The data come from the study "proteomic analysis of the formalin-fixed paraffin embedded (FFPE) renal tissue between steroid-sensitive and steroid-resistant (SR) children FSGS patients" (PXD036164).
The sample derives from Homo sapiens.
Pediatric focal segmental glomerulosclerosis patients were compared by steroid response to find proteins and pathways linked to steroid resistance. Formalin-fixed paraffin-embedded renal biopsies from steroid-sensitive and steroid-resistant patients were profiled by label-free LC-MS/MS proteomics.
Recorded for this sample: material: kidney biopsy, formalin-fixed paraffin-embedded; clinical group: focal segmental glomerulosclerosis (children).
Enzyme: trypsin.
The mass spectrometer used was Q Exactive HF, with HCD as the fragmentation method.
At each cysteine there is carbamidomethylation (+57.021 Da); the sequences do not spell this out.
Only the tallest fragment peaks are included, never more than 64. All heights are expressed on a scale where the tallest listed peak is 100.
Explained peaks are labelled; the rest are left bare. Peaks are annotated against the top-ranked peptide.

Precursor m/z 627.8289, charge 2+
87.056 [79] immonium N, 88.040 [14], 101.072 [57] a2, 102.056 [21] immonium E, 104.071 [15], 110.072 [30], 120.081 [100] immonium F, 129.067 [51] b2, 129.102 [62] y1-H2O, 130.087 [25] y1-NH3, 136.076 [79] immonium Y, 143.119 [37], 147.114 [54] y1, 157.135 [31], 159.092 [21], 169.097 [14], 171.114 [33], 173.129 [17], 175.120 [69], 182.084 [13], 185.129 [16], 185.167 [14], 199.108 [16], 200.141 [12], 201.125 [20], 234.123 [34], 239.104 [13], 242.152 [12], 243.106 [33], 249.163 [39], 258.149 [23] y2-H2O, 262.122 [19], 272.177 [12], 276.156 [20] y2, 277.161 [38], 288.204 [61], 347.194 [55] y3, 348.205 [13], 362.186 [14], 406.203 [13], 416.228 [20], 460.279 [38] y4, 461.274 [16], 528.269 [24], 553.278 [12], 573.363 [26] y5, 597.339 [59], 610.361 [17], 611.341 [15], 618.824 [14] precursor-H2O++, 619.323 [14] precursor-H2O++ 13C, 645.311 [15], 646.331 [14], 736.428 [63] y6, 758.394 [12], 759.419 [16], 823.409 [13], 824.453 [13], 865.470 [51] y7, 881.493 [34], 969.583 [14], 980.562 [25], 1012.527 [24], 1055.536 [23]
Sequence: GANFEYIIAEK (almost certain)
Explained intensity: 44% | Backbone bonds with an ion: 8 of 10 | Protein match: Enoyl-CoA hydratase, mitochondrial (ECHS1, P30084) | Location: 30-40 | Taxon: Homo sapiens